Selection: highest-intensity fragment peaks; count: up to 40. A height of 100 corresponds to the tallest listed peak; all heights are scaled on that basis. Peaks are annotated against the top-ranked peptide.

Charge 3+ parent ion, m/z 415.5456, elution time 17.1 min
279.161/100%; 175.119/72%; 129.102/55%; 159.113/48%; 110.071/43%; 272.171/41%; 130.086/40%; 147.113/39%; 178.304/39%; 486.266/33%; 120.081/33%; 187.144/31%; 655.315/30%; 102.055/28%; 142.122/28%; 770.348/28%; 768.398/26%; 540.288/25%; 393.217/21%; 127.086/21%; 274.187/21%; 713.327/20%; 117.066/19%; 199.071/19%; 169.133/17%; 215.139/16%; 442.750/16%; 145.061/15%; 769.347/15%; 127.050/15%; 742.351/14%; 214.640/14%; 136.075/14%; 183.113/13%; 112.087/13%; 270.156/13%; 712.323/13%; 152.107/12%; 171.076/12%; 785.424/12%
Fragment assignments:
mz,ion
175.119,y1
272.171,y2
214.640,y3^2
279.161,y4^2
785.424,y6
393.217,y6^2
442.750,y7^2
486.266,y8^2
145.061,b2
540.288,y4-17
270.156,y4-18^2
655.315,y5-17
768.398,y6-17
127.050,b2-18
117.066,a2
102.055,imm E
112.087,imm R-17
Best match: GSESVLDERPR (confidence 0.99)
Chemical formula: C50H85N17O20 | Share of listed intensity explained: 46% | Bond coverage: 8 of 10 | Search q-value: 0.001 | Protein match: Inter-alpha-trypsin inhibitor heavy chain H3-like (O3P69_014508, A0AAW0TBF3) | Position in protein: 946-956 | Species: Scylla paramamosain

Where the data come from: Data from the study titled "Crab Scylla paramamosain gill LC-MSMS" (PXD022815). This one is from Scylla paramamosain. Peptides were generated by digestion with trypsin. The measurements used Orbitrap Fusion Lumos as the mass spectrometer and HCD for fragmentation.